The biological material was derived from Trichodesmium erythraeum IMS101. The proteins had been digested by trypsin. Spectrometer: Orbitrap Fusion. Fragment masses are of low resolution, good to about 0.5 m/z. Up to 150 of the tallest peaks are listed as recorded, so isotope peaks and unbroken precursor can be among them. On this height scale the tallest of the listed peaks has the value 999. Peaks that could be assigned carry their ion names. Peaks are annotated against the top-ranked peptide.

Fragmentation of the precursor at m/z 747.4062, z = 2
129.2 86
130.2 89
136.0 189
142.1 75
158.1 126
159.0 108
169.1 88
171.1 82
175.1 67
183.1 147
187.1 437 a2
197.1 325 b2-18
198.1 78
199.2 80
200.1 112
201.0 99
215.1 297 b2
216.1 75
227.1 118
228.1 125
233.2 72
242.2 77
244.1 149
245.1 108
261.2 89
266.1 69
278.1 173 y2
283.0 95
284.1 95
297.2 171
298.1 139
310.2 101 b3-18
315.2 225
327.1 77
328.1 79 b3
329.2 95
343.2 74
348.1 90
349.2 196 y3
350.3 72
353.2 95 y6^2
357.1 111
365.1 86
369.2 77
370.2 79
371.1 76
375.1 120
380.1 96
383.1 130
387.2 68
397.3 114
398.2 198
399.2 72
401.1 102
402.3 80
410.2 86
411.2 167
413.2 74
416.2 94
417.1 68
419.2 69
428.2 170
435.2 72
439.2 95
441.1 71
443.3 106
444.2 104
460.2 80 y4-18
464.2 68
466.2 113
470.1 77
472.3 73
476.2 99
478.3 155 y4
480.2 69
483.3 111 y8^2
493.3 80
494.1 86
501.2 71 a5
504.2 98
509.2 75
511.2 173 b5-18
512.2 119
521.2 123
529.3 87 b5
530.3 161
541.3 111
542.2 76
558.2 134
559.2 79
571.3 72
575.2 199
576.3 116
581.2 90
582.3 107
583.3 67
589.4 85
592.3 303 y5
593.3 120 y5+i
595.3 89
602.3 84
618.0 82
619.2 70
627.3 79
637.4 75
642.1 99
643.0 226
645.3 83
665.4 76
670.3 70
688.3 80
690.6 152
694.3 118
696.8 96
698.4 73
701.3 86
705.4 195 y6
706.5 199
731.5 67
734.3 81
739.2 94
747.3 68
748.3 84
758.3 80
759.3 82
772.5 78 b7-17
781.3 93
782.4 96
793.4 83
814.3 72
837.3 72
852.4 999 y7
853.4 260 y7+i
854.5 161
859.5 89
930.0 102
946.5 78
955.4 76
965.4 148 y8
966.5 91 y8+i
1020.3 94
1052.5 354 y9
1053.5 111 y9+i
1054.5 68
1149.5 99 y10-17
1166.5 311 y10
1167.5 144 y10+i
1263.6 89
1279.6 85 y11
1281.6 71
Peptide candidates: {"ITLNSIFLNEAMK": "99%"}
PTMs: none
Molecular formula: C67H112N16O20S
Calculated mass: 1492.7960 Da
Error: +1.3 ppm
Matched intensity: 32%
Species: Trichodesmium erythraeum
Neutral mass: 1492.798 Da
Residues the ladder does not order: I1-T2, M12-K13